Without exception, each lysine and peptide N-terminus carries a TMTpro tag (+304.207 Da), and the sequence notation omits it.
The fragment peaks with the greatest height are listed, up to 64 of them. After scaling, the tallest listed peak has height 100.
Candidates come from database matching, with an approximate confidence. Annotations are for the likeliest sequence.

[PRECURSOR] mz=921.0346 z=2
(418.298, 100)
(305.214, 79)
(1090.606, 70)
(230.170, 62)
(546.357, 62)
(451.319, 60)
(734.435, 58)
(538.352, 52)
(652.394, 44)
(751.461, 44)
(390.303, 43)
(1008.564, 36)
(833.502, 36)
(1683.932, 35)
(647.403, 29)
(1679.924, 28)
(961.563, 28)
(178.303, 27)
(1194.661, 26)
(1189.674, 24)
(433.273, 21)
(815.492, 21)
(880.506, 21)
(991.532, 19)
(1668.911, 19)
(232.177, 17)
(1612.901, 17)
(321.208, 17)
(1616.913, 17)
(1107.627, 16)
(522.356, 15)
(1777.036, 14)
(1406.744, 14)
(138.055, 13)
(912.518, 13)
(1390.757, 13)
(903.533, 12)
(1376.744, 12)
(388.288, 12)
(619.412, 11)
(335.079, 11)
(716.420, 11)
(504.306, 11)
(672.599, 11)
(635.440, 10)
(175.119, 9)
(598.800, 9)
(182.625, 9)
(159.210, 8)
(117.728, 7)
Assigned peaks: y1+ at 451.32; y2+ at 538.35; y3+ at 652.39; y4+ at 751.46; y5+ at 880.51; y6+ at 1008.56; y7+ at 1107.63; y8+ at 1194.66; b1+ at 418.30; b2+ at 546.36; b3+ at 647.40; b4+ at 734.44; b5+ at 833.50; b6+ at 961.56; b7+ at 1090.61; b8+ at 1189.67; b10+ at 1390.76; y6-NH3+ at 991.53; y10-NH3+ at 1406.74; b4-H2O+ at 716.42; b5-H2O+ at 815.49; a1+ at 390.30; a3+ at 619.41; precursor-NH3++ at 912.52; whole tag at 305.21
First choice: IQTSVQEVNSK (confident)
PTMs: only the fixed ones; Formula: C67[13C]14H139N17[15N]4O26; Calculated mass: 1840.0551 Da; Mass error: -0.3 ppm; Explained intensity: 69%; Protein: Basigin (Bsg, P18572); Position in protein: 142-152; Observed mass: 1840.055 Da

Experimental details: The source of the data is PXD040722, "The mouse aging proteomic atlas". The sample was obtained from Mus musculus. Conditions of this sample: strain: C57BL/6J; genotype: wild type; mixed in run: ages 6, 15, 24 and 30 months. Protease for the digest: trypsin. These spectra were measured on Orbitrap Fusion Lumos.